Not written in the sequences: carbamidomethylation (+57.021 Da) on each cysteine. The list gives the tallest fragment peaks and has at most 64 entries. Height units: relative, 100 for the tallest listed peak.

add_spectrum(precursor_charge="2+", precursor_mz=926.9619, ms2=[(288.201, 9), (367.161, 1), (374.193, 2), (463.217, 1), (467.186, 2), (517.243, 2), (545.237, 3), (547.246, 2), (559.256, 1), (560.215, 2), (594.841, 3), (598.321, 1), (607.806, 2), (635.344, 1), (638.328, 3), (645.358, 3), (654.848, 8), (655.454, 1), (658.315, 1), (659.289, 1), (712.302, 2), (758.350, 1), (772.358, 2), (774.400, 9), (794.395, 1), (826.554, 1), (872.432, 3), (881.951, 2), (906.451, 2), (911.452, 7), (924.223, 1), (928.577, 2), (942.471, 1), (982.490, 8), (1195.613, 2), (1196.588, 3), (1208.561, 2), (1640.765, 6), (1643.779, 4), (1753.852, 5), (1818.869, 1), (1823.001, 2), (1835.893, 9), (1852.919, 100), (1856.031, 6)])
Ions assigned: 288.20: y2, 645.36: y5, 774.40: y6, 911.45: y7, 982.49: y8, 1195.61: y10, 654.85: y11++, 1640.77: y14, 1753.85: y15, 545.24: b5, 658.32: b6, 772.36: b7, 942.47: b9, 1208.56: b11, 517.24: a5, 1852.92: prec, 467.19: AHEE internal
Assignment: VLCGDLNVAHEEIDLR [confident, 99%]
Elemental formula: C78H129N23O27S | Calculated monoisotopic mass: 1851.9149 Da | Mass error: -3.0 ppm | Bond coverage: 10 of 15 | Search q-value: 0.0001 | Organism: Mus musculus | Precursor neutral mass: 1851.909 Da | Order not shown by the fragments: C3-D5, E12-D14, L15-R16

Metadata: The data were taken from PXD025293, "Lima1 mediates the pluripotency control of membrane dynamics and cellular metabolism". Material from Mus musculus was analysed. Experimental condition: treatment: proximity-dependent biotinylation of Lima1 interactors; extract: anti-biotin antibody enrichment of biotinylated peptides. Proteins were cut into peptides with trypsin. Mass spectrometer: timsTOF Pro. The software merged each recognised isotope cluster into one peak at charge 1.